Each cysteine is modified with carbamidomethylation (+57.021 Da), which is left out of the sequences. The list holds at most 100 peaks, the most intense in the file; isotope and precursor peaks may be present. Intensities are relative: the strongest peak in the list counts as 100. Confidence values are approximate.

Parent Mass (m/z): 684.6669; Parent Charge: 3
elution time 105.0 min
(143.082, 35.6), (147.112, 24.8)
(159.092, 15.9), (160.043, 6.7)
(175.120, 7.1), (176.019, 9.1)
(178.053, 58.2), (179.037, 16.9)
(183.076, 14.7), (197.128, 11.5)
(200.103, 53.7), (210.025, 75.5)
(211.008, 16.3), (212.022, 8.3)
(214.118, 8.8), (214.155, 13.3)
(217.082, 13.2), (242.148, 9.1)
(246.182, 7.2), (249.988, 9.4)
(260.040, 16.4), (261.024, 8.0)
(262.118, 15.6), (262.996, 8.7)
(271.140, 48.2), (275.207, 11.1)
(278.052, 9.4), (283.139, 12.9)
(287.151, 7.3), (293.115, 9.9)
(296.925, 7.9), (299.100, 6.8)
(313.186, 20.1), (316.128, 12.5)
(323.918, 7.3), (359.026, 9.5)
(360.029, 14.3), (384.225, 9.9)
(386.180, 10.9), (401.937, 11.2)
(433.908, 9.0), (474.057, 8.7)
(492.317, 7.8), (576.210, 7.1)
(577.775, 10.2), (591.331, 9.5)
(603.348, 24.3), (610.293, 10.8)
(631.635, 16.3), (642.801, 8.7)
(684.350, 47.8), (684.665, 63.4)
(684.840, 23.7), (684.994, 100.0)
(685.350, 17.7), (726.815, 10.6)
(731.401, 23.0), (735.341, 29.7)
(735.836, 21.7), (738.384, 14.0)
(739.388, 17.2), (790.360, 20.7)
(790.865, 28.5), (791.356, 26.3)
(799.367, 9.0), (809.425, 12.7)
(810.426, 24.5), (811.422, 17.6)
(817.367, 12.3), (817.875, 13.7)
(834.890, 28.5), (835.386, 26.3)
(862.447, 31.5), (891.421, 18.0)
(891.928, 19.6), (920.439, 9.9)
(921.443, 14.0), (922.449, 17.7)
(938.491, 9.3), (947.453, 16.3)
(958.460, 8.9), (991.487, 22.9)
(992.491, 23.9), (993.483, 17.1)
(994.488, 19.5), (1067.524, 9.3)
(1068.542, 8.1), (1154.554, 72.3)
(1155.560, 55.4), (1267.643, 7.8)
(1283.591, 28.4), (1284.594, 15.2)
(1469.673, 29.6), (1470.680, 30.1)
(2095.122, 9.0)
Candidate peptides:
1. AAQLAQWEYEMQAQEKK (secure, 99%)
PTMs: none
Error: +0.3 ppm
Explained intensity: 49%
Backbone bonds with an ion: 13 of 16
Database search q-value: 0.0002
Measured neutral mass: 2050.979 Da
Residues whose order the peaks leave open: A13-E15
Fragment annotation: 147.112 y_1+ +K, 275.207 y_2+ +K, 603.348 y_5+ +AQE, 731.401 y_6+ +Q, 862.447 y_7+ +M, 991.487 y_8+ +E, 1154.554 y_9+ +Y, 577.775 y_9++, 1283.591 y_10+ +E, 1469.673 y_11+ +W, 735.341 y_11++, 799.367 y_12++ +Q, 834.890 y_13++ +A, 891.421 y_14++ +L, 143.082 b_2+ +AA, 271.140 b_3+ +Q, 384.225 b_4+ +L, 790.360 y_12-H2O++, 790.865 y_12-NH3++, 684.665 precursor+++, 313.186 internal AQL, 386.180 internal AQW, 159.092 W immonium, 684.994 precursor+++ isotope, 735.836 y_11++ isotope, 835.386 y_13++ isotope, 891.928 y_14++ isotope, 992.491 y_8+ isotope, 1155.560 y_9+ isotope, 1284.594 y_10+ isotope, 1470.680 y_11+ isotope
Probable co-eluting peptide: GGVSEQAMDFVVK [z=2] - 214.118 b_3+, 246.182 y_2+, 492.317 y_4+, 738.384 y_6+, 809.425 y_7+

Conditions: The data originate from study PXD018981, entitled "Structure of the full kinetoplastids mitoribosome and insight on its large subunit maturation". The study's record names Leishmania tarentolae and Trypanosoma cruzi cruzi. Enzyme: trypsin. The instrument used was Q Exactive.